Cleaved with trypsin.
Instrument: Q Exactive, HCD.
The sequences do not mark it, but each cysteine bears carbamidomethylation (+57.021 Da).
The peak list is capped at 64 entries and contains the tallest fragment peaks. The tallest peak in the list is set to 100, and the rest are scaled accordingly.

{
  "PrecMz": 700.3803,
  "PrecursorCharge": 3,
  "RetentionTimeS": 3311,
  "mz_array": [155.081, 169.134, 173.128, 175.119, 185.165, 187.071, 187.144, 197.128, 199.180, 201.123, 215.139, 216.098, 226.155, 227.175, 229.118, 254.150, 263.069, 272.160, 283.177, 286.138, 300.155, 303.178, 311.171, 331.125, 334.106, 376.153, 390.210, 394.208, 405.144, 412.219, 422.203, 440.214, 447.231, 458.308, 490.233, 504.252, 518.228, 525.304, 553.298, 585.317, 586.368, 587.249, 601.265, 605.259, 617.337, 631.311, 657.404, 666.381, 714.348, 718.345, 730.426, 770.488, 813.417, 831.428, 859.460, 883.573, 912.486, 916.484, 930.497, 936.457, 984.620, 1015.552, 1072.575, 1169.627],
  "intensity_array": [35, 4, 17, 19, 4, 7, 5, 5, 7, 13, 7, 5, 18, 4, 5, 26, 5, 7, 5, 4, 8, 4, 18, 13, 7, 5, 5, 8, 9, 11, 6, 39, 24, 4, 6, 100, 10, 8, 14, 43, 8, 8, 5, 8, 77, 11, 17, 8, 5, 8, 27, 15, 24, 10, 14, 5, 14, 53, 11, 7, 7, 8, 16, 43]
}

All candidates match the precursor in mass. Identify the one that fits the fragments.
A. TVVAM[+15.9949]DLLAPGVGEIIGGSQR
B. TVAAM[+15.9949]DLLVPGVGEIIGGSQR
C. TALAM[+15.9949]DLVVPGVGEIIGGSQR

B fits best.

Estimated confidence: 99%
Labelled peaks:
* 155.081 = int(PG)
* 169.134 = int(VP-CO)
* 173.128 = a2
* 175.119 = y1
* 187.071 = int(GE)
* 197.128 = int(VP)
* 199.180 = int(LL-CO)
* 201.123 = b2
* 216.098 = int(SQ)
* 227.175 = int(LL)
* 229.118 = int(DL)
* 254.150 = b3-H2O
* 263.069 = int(M[+15.9949]D)
* 272.160 = b3
* 286.138 = int(VGE)
* 300.155 = int(GEI)
* 303.178 = y2
* 311.171 = int(PGVG)
* 334.106 = int(AM[+15.9949]D)
* 376.153 = int(M[+15.9949]DL)
* 390.210 = y3
* 405.144 = int(AAM[+15.9949]D)
* 440.214 = int(PGVGE)
* 447.231 = y4
* 490.233 = b5
* 504.252 = y5
* 553.298 = int(PGVGEI)
* 585.317 = y12(2+)
* 587.249 = b6-H2O
* 605.259 = b6
* 617.337 = y6
* 718.345 = b7
* 730.426 = y7
* 813.417 = b8-H2O
* 831.428 = b8
* 859.460 = y8
* 912.486 = b9-H2O
* 916.484 = y9
* 930.497 = b9
* 1015.552 = y10
* 1072.575 = y11
* 1169.627 = y12